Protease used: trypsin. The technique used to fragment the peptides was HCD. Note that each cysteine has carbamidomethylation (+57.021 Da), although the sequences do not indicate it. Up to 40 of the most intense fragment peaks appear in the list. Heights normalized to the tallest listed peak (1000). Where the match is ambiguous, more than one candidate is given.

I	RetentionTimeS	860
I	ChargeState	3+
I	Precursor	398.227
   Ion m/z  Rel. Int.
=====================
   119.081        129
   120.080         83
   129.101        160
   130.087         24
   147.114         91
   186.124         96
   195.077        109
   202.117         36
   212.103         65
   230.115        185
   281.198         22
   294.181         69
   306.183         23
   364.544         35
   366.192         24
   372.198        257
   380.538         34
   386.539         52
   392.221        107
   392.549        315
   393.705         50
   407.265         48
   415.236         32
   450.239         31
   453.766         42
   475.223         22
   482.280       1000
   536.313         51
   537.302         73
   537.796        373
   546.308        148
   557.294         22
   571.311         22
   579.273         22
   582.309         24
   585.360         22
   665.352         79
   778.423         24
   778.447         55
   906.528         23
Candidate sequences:
- TQGKIEELFK (confidence 99%)
PTMs: none; Formula: C54H89N13O17; Theoretical neutral mass: 1191.6499 Da; Residues whose order the peaks leave open: none
Peak annotations: 147.114 (y1), 294.181 (y2), 407.265 (y3), 536.313 (y4), 665.352 (y5), 778.423 (y6), 906.528 (y7), 453.766 (y7++), 482.280 (y8++), 546.308 (y9++), 364.544 (y9+++), 230.115 (b2), 415.236 (b4), 393.705 (b7++), 450.239 (b8++), 129.101 (y1-H2O), 130.087 (y1-NH3), 537.302 (y9-H2O++), 537.796 (y9-NH3++), 212.103 (b2-H2O), 202.117 (a2), 392.221 (p-H2O+++), 392.549 (p-NH3+++), 186.124 (GK internal), 120.080 (imm(F))